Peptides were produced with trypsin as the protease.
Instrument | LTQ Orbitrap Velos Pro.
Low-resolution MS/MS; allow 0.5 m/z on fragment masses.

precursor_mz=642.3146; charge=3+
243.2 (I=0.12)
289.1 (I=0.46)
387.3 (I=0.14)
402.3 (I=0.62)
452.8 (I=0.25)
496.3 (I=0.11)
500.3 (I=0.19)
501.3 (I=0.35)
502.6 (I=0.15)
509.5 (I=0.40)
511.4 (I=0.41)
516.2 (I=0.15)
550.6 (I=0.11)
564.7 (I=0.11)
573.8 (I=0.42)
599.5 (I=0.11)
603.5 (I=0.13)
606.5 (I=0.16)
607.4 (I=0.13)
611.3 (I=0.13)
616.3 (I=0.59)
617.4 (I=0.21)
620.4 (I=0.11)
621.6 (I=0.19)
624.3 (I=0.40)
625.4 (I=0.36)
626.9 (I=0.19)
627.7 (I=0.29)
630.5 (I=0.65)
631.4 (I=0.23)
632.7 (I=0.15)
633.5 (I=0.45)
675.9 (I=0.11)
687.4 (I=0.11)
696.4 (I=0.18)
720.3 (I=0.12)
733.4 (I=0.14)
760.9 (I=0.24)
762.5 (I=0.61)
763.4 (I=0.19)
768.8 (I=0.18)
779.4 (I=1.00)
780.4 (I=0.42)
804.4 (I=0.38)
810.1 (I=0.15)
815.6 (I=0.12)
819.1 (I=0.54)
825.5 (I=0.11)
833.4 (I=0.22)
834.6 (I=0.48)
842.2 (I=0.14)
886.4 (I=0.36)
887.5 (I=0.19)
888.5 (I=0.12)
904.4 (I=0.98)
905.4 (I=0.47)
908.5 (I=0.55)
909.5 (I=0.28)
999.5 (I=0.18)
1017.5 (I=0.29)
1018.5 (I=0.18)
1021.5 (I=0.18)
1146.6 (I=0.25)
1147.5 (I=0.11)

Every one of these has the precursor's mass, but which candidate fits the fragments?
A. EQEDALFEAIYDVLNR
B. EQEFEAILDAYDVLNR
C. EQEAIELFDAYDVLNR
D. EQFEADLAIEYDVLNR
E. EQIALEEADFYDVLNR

Option D.

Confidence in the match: 99%
Peaks accounted for: y2 +NR = 289.1, y3 +L = 402.3, y4 +V = 501.3, y5 +D = 616.3, y6 +Y = 779.4, y7 +E = 908.5, y8 +I = 1021.5, y8^2+ = 511.4, y10^2+ +LA = 603.5, y12^2+ +AD = 696.4, y13^2+ +E = 760.9, y14^2+ +F = 834.6, b6 = 720.3, b7 +L = 833.4, b8 +A = 904.4, b8^2+ = 452.8, b9 +I = 1017.5, b9^2+ = 509.5, b10 +E = 1146.6, b10^2+ = 573.8, b13^2+ +YDV = 762.5, b14^2+ +L = 819.1, y14-H2O^2+ = 825.5, b4-H2O = 516.2, b9-H2O = 999.5, b9-H2O^2+ = 500.3, b14-H2O^2+ = 810.1, y5 isotope = 617.4, y6 isotope = 780.4, b8 isotope = 905.4, y7 isotope = 909.5, b9 isotope = 1018.5, b10 isotope = 1147.5